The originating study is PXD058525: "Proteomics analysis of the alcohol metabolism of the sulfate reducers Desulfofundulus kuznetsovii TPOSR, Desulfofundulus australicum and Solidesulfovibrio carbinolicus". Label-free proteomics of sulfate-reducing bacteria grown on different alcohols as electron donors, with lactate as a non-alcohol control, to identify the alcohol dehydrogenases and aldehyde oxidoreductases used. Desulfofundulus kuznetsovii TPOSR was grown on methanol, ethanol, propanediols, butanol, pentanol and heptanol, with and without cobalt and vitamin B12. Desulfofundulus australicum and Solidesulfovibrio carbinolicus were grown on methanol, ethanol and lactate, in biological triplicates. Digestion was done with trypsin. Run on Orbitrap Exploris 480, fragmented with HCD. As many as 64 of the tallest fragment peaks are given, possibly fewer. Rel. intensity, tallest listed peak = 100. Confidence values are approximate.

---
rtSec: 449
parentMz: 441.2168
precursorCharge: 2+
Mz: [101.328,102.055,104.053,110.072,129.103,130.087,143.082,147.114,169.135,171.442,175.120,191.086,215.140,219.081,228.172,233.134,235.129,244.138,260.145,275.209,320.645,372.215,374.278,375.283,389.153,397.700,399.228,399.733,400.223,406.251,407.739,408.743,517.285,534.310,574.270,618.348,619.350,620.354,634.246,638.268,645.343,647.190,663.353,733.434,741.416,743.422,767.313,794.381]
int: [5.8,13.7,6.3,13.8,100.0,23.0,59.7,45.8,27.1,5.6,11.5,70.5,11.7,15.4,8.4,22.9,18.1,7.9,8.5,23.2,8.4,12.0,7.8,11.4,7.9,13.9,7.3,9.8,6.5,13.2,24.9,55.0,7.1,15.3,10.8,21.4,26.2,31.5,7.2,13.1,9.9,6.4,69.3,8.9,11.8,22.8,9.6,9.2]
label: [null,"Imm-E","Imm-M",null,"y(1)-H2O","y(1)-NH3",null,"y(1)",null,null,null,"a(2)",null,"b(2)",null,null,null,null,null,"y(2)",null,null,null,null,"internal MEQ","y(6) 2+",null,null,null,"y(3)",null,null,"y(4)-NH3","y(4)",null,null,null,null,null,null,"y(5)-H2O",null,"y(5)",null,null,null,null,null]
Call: SMEQMKK (confident)
Modifications: none
Elemental formula: C35H64N10O12S2
Bonds covered: 6 of 6
Observed mass: 880.419 Da